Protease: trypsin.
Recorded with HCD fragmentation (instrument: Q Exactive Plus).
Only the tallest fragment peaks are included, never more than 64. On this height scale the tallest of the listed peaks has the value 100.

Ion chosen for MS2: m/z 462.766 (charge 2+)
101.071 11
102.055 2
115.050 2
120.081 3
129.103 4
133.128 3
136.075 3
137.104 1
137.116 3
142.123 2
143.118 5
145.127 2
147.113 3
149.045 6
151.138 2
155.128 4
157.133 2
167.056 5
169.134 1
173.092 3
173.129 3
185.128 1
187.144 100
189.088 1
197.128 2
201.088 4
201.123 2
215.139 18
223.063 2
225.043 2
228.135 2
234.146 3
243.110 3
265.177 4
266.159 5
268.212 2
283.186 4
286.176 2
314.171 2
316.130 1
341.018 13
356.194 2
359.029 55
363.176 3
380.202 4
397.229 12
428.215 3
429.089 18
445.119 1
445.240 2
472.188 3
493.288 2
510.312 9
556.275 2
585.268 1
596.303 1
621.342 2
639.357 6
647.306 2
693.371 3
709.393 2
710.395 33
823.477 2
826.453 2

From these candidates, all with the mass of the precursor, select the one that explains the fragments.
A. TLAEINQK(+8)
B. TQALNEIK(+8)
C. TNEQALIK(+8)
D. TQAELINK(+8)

TLAEINQK(+8), candidate A.

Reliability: very strong, 99%
Interpreted peaks:
- 155.13: y1
- 283.19: y2
- 397.23: y3
- 510.31: y4
- 639.36: y5
- 710.40: y6
- 823.48: y7
- 215.14: b2
- 286.18: b3
- 137.12: y1-H2O
- 265.18: y2-H2O
- 266.16: y2-NH3
- 380.20: y3-NH3
- 493.29: y4-NH3
- 621.34: y5-H2O
- 693.37: y6-NH3
- 197.13: b2-H2O
- 187.14: a2
- 157.13: LA-CO internal
- 173.09: AE-CO internal
- 185.13: LA internal
- 201.09: AE internal
- 228.14: IN internal
- 243.11: NQ internal
- 314.17: LAE internal
- 356.19: INQ internal
- 428.22: AEIN internal
- 101.07: Imm-Q
- 102.06: Imm-E